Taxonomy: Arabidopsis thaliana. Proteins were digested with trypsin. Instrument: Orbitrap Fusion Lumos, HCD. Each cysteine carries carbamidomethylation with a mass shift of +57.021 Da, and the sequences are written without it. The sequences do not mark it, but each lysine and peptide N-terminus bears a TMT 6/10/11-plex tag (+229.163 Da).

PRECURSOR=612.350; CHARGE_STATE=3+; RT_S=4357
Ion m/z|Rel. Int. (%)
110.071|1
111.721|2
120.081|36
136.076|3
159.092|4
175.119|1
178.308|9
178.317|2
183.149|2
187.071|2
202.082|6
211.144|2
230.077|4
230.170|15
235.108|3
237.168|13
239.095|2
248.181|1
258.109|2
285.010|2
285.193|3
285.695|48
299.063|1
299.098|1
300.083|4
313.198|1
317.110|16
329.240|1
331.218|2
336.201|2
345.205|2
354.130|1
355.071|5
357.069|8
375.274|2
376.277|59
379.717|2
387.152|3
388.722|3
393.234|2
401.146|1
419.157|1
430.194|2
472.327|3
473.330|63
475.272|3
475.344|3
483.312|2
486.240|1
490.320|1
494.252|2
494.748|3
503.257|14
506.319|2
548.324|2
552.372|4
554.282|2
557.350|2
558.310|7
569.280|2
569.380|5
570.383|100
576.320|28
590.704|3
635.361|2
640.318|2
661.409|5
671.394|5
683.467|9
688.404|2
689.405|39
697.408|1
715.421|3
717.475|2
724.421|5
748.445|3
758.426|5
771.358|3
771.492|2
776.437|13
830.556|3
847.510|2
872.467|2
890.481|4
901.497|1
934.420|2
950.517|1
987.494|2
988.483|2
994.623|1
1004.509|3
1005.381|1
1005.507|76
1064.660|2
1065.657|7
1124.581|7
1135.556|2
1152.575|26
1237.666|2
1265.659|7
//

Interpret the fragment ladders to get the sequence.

A precursor at m/z 612.350 with charge 3+ means a neutral mass of 1834.028 Da.

y ladder, read from the C-terminal end, beginning with water plus a proton (19.018):
y1 376.277: +357.259 = K(+229.16)
y2 473.330: +97.053 = P
y3 570.383: +97.053 = P
y4 683.467: +113.084 = L/I
Delta mass, final y ion to intact peptide (MH+): 1151.57 = an open gap

Start at 1.007 (a proton) and follow the b series from the N-terminus:
b1 331.218: +330.211 = T with the terminal +229.16
b3 475.272: +144.054 = possibly G + S (order not shown)
b4 576.320: +101.048 = T
b5 689.405: +113.085 = L/I
b6 776.437: +87.032 = S
b7 890.481: +114.044 = N
b8 1005.507: +115.026 = D
b9 1152.575: +147.068 = F
b10 1265.659: +113.084 = L/I
Last b -> MH+ - H2O (whole peptide): 551.37 = an open gap

So far the sequence reads T[144.054]TLSNDFLPPK, with masses in place of the unread parts. Leu and Ile weigh the same, so both are written L.

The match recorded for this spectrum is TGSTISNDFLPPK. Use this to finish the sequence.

144.054 = GS (calculated 144.053)
Its calculated mass is 1834.024 Da, and the precursor gives 1834.028.

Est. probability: 99%
Fragment matches: y1 (376.28); y2 (473.33); y2²⁺ (237.17); y3 (570.38); y3²⁺ (285.70); y4 (683.47); b1 (331.22); b3 (475.27); b4 (576.32); b5 (689.41); b6 (776.44); b7 (890.48); b8 (1005.51); b9 (1152.58); b10 (1265.66); y3-H2O (552.37); b4-H2O (558.31); b5-H2O (671.39); b6-H2O (758.43); b7-H2O (872.47); b8-H2O (987.49); b8-NH3 (988.48); b9-NH3 (1135.56); a4 (548.32); a5 (661.41); a6 (748.45); a9 (1124.58); a10 (1237.67); LP-CO internal (183.15); SN internal (202.08); LP internal (211.14); ND internal (230.08); SND-H2O internal (299.10); SND internal (317.11); ISND internal (430.19); Imm-F (120.08); whole tag (230.17)